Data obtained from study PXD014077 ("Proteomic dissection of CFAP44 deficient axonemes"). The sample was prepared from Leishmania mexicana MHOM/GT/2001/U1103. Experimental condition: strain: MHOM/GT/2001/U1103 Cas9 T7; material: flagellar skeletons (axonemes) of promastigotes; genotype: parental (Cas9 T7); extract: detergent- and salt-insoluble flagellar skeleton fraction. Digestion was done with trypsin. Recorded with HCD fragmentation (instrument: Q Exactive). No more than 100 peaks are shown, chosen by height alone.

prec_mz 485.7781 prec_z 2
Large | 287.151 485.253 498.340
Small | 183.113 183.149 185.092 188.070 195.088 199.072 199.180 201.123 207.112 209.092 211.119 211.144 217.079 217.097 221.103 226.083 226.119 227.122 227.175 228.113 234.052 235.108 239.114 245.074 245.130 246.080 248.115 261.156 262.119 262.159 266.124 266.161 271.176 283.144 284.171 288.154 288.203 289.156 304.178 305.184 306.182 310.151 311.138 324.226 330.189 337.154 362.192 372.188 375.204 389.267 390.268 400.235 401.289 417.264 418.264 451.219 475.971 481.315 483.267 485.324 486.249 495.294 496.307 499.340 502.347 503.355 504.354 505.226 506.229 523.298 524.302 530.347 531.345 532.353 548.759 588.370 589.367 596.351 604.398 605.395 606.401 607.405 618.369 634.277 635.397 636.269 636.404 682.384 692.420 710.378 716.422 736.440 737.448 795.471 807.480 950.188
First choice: FNLIAQHK
Conf.: 90%
Alternative assignments: none found
Mods: none | Elemental formula: C45H71N13O11 | Precursor error: +2.1 ppm | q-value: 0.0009 | Residues the ladder does not order: F1-N2, A5-Q6, H7-K8
Labelled peaks:
* 483.267 = y4
* 284.171 = y2
* 262.119 = b2
* 596.351 = y5
* 266.161 = y2-H2O
* 375.204 = b3